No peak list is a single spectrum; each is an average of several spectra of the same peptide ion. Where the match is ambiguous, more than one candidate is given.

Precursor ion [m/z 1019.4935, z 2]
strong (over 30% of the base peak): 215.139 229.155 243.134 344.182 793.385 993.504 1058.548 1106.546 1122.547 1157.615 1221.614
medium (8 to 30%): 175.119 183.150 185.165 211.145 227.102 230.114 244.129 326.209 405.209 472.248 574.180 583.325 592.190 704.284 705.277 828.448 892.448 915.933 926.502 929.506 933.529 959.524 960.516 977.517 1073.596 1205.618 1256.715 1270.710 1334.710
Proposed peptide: IEGGEW[Dioxidation]LVETVQM[Oxidation]LTER, probability 0.99
Mods: dioxidation on W6 and oxidation on M13
Molecular formula: C87H140N22O32S
Share of listed intensity explained: 57%
Species: Escherichia coli
Labelled peaks:
175.119: y1
215.139: a2
243.134: b2
344.182: int. LTE
405.209: y3
704.284: b6
793.385: y6
828.448: y7-CH4SO
892.448: y7
929.506: y8-CH4SO
993.504: y8
1058.548: y9-CH4SO
1122.547: y9
1157.615: y10-CH4SO
1221.614: y10
1270.710: y11-CH4SO
1334.710: y11

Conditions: The sample was taken from Escherichia coli. Fragmentation mode: HCD.